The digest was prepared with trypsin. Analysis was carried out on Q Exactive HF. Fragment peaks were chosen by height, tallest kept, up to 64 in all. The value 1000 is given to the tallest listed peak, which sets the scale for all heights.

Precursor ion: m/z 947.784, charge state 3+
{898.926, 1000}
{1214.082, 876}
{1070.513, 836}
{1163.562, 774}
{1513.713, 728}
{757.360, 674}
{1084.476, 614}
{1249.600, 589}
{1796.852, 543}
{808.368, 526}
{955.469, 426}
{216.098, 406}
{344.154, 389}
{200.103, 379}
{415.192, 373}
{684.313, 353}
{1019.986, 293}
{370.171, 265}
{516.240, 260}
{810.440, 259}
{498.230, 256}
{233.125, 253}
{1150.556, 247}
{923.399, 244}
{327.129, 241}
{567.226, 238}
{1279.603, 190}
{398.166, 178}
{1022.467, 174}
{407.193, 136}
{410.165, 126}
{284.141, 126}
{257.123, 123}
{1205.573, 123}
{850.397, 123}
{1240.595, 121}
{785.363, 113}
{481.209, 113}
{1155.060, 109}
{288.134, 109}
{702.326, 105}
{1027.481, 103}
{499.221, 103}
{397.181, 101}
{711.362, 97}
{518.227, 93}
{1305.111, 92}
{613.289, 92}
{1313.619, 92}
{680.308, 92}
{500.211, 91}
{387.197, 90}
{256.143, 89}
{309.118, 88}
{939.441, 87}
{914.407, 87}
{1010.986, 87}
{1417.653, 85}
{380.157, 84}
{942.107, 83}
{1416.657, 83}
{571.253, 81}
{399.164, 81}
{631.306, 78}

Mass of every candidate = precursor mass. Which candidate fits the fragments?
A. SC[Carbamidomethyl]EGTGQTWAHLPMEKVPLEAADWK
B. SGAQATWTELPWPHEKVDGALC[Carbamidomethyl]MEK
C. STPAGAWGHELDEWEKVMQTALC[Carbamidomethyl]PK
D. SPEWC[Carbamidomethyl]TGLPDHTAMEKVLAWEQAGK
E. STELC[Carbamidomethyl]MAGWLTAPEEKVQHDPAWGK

Option B, SGAQATWTELPWPHEKVDGALC[Carbamidomethyl]MEK. Matched b and y ions stand at 0 for A, 26 for B, 0 for C, 1 for D and 0 for E.

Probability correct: 99%
Fragment annotation:
407.193  y3+
567.226  y4+
680.308  y5+
808.368  y7+
923.399  y8+
1022.467  y9+
1150.556  y10+
1279.603  y11+
1416.657  y12+
1513.713  y13+
757.360  y13++
850.397  y14++
1796.852  y15+
898.926  y15++
955.469  y16++
1019.986  y17++
1070.513  y18++
1163.562  y19++
1214.082  y20++
1249.600  y21++
1313.619  y22++
216.098  b3+
344.154  b4+
415.192  b5+
516.240  b6+
702.326  b7+
631.306  y11-H2O++
1010.986  y17-H2O++
1205.573  y20-NH3++
1240.595  y21-H2O++
1305.111  y22-NH3++
327.129  b4-NH3+
397.181  b5-H2O+
398.166  b5-NH3+
498.230  b6-H2O+
499.221  b6-NH3+
684.313  b7-H2O+
785.363  b8-H2O+
914.407  b9-H2O+
1027.481  b10-H2O+
387.197  a5+
942.107  precursor-NH3+++
200.103  internal AQ
256.143  internal PW-CO
257.123  internal GAQ
284.141  internal PW
288.134  internal TW
518.227  internal TWTE
1417.653  y12+ M+1